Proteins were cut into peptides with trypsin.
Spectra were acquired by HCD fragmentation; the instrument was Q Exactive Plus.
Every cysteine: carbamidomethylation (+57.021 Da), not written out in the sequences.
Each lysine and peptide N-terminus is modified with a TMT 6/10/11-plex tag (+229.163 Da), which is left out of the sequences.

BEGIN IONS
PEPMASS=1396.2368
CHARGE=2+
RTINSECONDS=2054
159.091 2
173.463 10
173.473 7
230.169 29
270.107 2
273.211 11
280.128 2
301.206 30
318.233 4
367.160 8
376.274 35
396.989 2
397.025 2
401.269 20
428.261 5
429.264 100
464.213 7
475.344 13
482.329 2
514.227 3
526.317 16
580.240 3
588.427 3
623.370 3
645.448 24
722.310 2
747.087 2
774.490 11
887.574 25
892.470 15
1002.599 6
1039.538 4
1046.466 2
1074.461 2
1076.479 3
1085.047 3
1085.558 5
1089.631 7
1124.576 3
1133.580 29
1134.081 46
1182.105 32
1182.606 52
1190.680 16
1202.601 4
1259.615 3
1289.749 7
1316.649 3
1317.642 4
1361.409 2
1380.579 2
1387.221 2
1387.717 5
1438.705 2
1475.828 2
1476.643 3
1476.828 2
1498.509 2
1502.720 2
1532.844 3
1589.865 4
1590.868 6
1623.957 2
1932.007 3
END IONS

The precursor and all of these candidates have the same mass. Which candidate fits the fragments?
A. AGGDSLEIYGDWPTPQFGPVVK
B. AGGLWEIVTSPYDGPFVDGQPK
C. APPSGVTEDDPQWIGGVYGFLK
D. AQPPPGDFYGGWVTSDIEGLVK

Candidate D. b and y ions that find a matching peak: 3 for A, 3 for B, 2 for C and 26 for D.

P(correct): 0.99
Identified fragments: 159.091 [imm W]; 230.169 [cleaved tag]; 270.107 [internal PGD]; 273.211 [a1]; 301.206 [b1]; 367.160 [internal PPGD]; 376.274 [y1]; 401.269 [a2]; 429.264 [b2]; 464.213 [internal PPPGD]; 475.344 [y2]; 514.227 [internal PPGDF]; 526.317 [b3]; 580.240 [internal PGDFY]; 588.427 [y3]; 623.370 [b4]; 645.448 [y4]; 774.490 [y5]; 887.574 [y6]; 892.470 [b7]; 1002.599 [y7]; 1039.538 [b8]; 1085.047 [y18++]; 1085.558 [y18++ 13C]; 1089.631 [y8]; 1124.576 [y19-H2O++]; 1133.580 [y19++]; 1134.081 [y19++ 13C]; 1182.105 [y20++]; 1182.606 [y20++ 13C]; 1190.680 [y9]; 1202.601 [b9]; 1259.615 [b10]; 1289.749 [y10]; 1316.649 [b11]; 1317.642 [b11 13C]; 1387.221 [precursor-H2O++]; 1387.717 [precursor-NH3++]; 1475.828 [y11]; 1476.828 [y11 13C]; 1502.720 [b12]; 1532.844 [y12]; 1589.865 [y13]; 1590.868 [y13 13C]